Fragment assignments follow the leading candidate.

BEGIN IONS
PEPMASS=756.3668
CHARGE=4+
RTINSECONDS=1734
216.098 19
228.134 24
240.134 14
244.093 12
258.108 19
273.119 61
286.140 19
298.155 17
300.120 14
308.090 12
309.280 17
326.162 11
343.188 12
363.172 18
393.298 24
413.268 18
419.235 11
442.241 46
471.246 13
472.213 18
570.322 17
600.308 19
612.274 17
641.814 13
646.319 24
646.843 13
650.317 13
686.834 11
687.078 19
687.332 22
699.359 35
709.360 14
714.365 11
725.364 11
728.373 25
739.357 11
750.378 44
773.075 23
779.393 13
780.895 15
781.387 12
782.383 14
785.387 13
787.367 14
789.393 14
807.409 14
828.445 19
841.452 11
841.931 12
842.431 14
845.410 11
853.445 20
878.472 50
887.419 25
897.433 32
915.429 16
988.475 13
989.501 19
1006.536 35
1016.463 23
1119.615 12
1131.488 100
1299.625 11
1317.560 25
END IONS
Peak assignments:
| m/z | ion |
|---|---|
| 750.378 | y6 |
| 878.472 | y7 |
| 1006.536 | y8 |
| 1119.615 | y9 |
| 725.364 | y12^2 |
| 789.393 | y13^2 |
| 853.445 | y14^2 |
| 343.188 | b2 |
| 471.246 | b3 |
| 699.359 | b5 |
| 887.419 | b7 |
| 1016.463 | b8 |
| 1131.488 | b9 |
| 1317.560 | b10 |
| 787.367 | b12^2 |
| 915.429 | b22^3 |
| 989.501 | y8-NH3 |
| 780.895 | y13-NH3^2 |
| 326.162 | b2-NH3 |
| 739.357 | b6-NH3 |
| 216.098 | int(SQ) |
| 228.134 | int(QV) |
| 244.093 | int(QD) |
| 286.140 | int(VEG) |
| 472.213 | int(ARED) |
Best match: WRQVEGMEDWKQDSQLQKAREDIF
Estimated confidence: almost certain
Formula: C132H200N38O42S
Calculated monoisotopic mass: 3021.4403 Da
Precursor error: -0.7 ppm
Backbone bonds with an ion: 14 of 23
Organism: Homo sapiens
Neutral mass: 3021.438 Da
Order taken from the database: W1-R2, V4-E5, G6-M7, D13-Q15, A19-D22, I23-F24

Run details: The specimen is from Homo sapiens. The sample: material: urine; method: CE-MS/MS, Orbitrap Velos, positive mode, HCD. Proteolytic digestion was not part of the sample preparation.